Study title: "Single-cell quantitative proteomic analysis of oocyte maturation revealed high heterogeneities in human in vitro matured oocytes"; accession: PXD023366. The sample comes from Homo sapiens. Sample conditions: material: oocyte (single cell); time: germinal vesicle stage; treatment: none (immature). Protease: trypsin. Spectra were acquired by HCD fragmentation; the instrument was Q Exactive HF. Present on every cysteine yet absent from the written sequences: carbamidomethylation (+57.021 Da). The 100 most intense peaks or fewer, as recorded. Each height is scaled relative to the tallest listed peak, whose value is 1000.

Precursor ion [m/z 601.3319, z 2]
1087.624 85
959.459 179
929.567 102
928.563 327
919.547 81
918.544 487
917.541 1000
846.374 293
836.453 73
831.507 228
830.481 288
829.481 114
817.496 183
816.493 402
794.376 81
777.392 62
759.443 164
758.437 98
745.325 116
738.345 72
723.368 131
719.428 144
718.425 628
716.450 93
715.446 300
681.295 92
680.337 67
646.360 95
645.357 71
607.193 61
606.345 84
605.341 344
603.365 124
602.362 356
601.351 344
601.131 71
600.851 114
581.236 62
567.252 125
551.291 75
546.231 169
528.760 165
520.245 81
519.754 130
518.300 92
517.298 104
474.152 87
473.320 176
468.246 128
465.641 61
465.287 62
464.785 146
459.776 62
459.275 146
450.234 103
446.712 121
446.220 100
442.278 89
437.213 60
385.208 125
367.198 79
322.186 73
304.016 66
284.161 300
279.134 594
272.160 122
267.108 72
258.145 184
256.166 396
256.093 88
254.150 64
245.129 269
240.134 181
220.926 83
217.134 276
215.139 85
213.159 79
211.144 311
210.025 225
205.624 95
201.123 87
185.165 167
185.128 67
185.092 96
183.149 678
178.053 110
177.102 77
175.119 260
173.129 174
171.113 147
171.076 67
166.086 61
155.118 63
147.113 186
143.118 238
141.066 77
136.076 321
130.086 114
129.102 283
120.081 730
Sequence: ASDPASSLRVAK
Confidence: 0.90
Modified residues: none; Chemical formula: C50H88N16O18; Theoretical neutral mass: 1200.6463 Da; Precursor error: +2.5 ppm; Matched intensity: 11%; Backbone bonds with an ion: 4 of 11; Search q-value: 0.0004; Protein match: RalBP1-associated Eps domain-containing protein 1 (REPS1, Q96D71); Taxon: Homo sapiens; Precursor neutral mass: 1200.649 Da; Residues whose order the peaks leave open: A1-D3, A5-L8, R9-A11
Fragment annotation: 129.102 y1-H2O; 130.086 y1-NH3; 141.066 b2-H2O; 147.113 y1; 201.123 y2-NH3; 256.093 b3-H2O; 464.785 y9 2+; 465.287 y9 2+ M+1; 473.320 y4; 831.507 y8; 928.563 y9; 929.567 y9 M+1